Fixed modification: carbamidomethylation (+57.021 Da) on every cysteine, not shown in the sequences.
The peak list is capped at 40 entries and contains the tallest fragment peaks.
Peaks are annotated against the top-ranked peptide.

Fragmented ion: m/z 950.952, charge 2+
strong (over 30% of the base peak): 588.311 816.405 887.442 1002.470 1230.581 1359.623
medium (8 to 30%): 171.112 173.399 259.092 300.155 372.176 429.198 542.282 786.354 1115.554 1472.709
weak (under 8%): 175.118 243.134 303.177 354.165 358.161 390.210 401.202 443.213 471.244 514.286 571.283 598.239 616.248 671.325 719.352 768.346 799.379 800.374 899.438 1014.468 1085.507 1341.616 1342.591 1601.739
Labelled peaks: 171.112 (b2), 175.118 (y1), 243.134 (int. EL), 259.092 (int. EE), 300.155 (b3), 303.177 (y2), 354.165 (int. EEL-H2O), 358.161 (int. VEE), 372.176 (int. EEL), 390.210 (y3), 401.202 (a4), 429.198 (b4), 471.244 (int. VEEL), 514.286 (a5), 542.282 (b5), 571.283 (y5-NH3), 588.311 (y5), 671.325 (b6), 719.352 (y6), 768.346 (b7-H2O), 786.354 (b7), 799.379 (y7-NH3), 816.405 (y7), 887.442 (y8), 899.438 (b8), 1002.470 (y9), 1014.468 (b9), 1085.507 (b10), 1115.554 (y10), 1230.581 (y11), 1341.616 (y12-H2O), 1342.591 (y12-NH3), 1359.623 (y12), 1472.709 (y13), 1601.739 (y14)
Proposed sequence: AVEELEDLDAPMPTSQR (confidence 99%)
Chemical formula: C79H129N21O31S
Monoisotopic mass: 1899.8884 Da
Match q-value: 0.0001
Protein match: Glutamate decarboxylase (gadB, A0A0D8FW59)
Location: 444-460
Precursor neutral mass: 1899.889 Da
Residues whose order the peaks leave open: A1-V2, P13-T14

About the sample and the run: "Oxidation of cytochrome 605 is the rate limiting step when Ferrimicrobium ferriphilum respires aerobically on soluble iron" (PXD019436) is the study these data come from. The sample is from Ferrimicrobium acidiphilum DSM 19497. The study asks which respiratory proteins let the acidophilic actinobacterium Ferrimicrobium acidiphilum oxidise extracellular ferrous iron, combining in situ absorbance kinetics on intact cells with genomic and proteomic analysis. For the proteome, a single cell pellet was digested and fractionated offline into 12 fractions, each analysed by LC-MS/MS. Sample details: run type: fraction series; strain: DSM 19497; material: cells; fraction: basic reverse phase fraction 04. For digestion, trypsin was used. Note that the data were acquired on Orbitrap Fusion with HCD fragmentation.